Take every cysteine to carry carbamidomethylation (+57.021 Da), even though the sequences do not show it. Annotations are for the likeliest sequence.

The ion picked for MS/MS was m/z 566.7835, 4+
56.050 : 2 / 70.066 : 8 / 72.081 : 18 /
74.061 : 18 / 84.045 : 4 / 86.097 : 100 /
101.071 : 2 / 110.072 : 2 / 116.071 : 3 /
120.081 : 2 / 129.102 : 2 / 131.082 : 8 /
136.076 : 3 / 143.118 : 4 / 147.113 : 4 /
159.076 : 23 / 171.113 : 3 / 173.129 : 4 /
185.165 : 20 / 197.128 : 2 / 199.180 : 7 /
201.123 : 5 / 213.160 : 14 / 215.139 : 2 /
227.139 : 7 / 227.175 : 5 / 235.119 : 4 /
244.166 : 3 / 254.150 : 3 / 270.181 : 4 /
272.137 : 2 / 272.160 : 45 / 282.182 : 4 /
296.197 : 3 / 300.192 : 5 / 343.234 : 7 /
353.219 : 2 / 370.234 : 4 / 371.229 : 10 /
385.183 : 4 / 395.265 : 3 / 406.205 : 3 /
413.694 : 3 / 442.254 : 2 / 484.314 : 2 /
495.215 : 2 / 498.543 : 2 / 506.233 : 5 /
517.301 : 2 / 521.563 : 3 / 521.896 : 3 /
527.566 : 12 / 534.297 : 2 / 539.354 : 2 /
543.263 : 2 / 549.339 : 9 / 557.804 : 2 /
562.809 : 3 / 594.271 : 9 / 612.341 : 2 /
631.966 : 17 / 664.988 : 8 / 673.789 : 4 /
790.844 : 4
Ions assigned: immonium L/I at 86.097; b3 at 272.160; b2 at 159.076; internal LV-CO at 185.165; a1 at 74.061; immonium V at 72.081; y18+++ at 631.966; internal LV at 213.160; y15+++ at 527.566; b4 at 371.229; y17+++ at 594.271; a2 at 131.082; y19+++ at 664.988; immonium P at 70.066; a4 at 343.234; internal LS at 201.123; internal VLS at 300.192; y10++ at 506.233; y15++ at 790.844; internal LS-CO at 173.129; y7++ at 385.183; internal GLV at 270.181; internal VLS-H2O at 282.182; internal GL-CO at 143.118; internal PH at 235.119; y13++ at 673.789; immonium E-H2O at 84.045; internal GL at 171.113; immonium Y at 136.076; y4 at 406.205; y8++ at 413.694; a3 at 244.166; b3-H2O at 254.150; immonium H at 110.072; y5++ at 272.137; y14+++ at 495.215; b4-H2O at 353.219; y5 at 543.263; b5 at 484.314; immonium Q at 101.071
Proposed peptide: TGLVLSLPHGYDGQGPEHSSGR
Chance of being right: 99%
Not ruled out: none in contention
Elemental formula: C97H150N30O33 | Calculated mass: 2263.0982 Da | Intensity explained: 83% | Bonds covered: 12 of 21 | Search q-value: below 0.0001 | Taxon: Cryptococcus neoformans | Measured neutral mass: 2263.105 Da | Residues the ladder does not order: T1-G2, S6-L7, G10-D12, G13-Q14, P16-E17, S19-R22

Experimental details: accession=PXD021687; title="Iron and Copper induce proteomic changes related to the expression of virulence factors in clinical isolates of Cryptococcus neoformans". The origin of the sample is Cryptococcus neoformans VNI. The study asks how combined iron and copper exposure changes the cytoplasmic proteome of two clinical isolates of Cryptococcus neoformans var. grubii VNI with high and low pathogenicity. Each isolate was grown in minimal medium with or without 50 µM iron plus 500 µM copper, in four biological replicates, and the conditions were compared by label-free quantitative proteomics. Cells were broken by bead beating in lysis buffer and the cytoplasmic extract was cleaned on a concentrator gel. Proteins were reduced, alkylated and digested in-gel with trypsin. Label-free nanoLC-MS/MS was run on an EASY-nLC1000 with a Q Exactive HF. Experimental condition: strain: clinical isolate 2807 (VNI); material: cytoplasmic protein extract of yeast cells; medium: minimal medium. The proteins had been digested by trypsin. Which instrument? Q Exactive HF.